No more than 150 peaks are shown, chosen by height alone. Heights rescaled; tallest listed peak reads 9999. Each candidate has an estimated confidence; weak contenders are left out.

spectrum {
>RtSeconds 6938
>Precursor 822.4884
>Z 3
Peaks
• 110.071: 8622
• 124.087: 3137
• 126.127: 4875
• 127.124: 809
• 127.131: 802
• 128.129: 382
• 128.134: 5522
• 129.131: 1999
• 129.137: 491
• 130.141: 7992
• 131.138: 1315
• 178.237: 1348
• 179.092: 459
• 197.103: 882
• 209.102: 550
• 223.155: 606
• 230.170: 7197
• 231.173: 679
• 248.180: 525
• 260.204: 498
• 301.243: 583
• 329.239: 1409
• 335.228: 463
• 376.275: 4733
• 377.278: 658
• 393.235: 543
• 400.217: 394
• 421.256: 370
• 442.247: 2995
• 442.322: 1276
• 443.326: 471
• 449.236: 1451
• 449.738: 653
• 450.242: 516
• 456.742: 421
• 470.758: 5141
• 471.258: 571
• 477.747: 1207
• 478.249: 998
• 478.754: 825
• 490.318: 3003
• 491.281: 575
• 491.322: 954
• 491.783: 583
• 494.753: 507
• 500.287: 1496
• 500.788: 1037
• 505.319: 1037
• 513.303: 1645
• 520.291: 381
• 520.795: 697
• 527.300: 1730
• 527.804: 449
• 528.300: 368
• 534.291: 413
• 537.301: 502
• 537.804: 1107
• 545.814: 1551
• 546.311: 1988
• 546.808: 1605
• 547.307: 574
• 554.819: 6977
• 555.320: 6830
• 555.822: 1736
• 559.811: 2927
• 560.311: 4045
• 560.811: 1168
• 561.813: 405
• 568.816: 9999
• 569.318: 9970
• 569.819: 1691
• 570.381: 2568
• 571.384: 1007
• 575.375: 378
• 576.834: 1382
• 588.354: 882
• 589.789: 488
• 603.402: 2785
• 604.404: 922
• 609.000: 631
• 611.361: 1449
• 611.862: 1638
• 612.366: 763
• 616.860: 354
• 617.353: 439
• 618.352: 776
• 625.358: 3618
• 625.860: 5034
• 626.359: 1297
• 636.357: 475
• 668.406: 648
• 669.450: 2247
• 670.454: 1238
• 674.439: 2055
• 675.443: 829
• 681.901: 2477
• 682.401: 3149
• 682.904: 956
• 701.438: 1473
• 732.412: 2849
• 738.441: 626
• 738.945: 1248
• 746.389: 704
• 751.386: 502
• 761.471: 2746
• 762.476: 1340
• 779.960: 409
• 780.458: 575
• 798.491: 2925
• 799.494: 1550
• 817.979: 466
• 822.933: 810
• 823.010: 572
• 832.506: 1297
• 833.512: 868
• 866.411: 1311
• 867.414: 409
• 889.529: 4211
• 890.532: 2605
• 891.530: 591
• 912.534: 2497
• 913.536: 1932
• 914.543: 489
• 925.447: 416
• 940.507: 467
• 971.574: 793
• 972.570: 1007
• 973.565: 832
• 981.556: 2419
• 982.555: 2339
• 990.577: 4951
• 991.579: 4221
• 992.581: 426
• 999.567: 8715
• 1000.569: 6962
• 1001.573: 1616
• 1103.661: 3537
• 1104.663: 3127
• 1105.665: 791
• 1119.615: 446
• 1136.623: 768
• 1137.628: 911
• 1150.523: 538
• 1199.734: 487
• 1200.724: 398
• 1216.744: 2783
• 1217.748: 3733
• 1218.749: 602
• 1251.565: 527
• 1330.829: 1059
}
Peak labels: {"376.275": "y1 +K[+229.1629]", "490.318": "y2 +N", "603.402": "y3 +L", "674.439": "y4 +A", "761.471": "y5 +S", "832.506": "y6 +A", "889.529": "y7 +G", "990.577": "y8 +T", "1103.661": "y9 +L", "1216.744": "y10 +I", "329.239": "b1 +[+229.1629]-V", "442.322": "b2 +I", "570.381": "b3 +Q", "669.450": "b4 +V", "798.491": "b5 +E", "912.534": "b6 +N", "999.567": "b7 +S", "1136.623": "b8 +H", "568.816": "b8^2+", "625.358": "b9^2+ +I", "681.901": "b10^2+ +I", "738.441": "b11^2+ +L", "972.570": "y8-H2O", "981.556": "b7-H2O", "559.811": "b8-H2O^2+", "779.960": "b12-H2O^2+", "780.458": "b12-NH3^2+", "301.243": "a1", "971.574": "a7", "110.071": "imm H", "230.170": "cleaved tag", "126.127": "reporter", "127.124": "reporter", "127.131": "reporter", "128.129": "reporter", "128.134": "reporter", "129.131": "reporter", "129.137": "reporter", "130.141": "reporter", "131.138": "reporter", "231.173": "cleaved tag isotope", "377.278": "y1 isotope", "443.326": "b2 isotope", "491.322": "y2 isotope", "560.311": "b8-H2O^2+ isotope", "560.811": "b8-H2O^2+ 2nd isotope", "569.318": "b8^2+ isotope", "569.819": "b8^2+ 2nd isotope", "571.384": "b3 isotope", "604.404": "y3 isotope", "625.860": "b9^2+ isotope", "626.359": "b9^2+ 2nd isotope", "670.454": "b4 isotope", "675.443": "y4 isotope", "682.401": "b10^2+ isotope", "682.904": "b10^2+ 2nd isotope", "762.476": "y5 isotope", "799.494": "b5 isotope", "833.512": "y6 isotope", "890.532": "y7 isotope", "891.530": "y7 2nd isotope", "913.536": "b6 isotope", "914.543": "b6 2nd isotope", "973.565": "y8-H2O isotope", "982.555": "b7-H2O isotope", "991.579": "y8 isotope", "992.581": "y8 2nd isotope", "1000.569": "b7 isotope", "1001.573": "b7 2nd isotope", "1104.663": "y9 isotope", "1105.665": "y9 2nd isotope", "1137.628": "b8 isotope", "1217.748": "y10 isotope", "1218.749": "y10 2nd isotope"}
Top hit: [+229.1629]-VIQVENSHIILTGASALNK[+229.1629]
Probability correct: 99%
Elemental formula: C104[13C]8H191N27[15N]2O32
Bond coverage: 18 of 18
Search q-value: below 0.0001
Protein match: acetyl-CoA carboxylase (ACACB, A0ABI8AE72)
Organism: Felis catus
Measured neutral mass: 2464.443 Da
Order taken from the database: none

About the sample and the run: Taxon: Felis catus. Sample conditions: material: kidney medulla. The protease used was trypsin. Spectra were acquired on Orbitrap Fusion Lumos.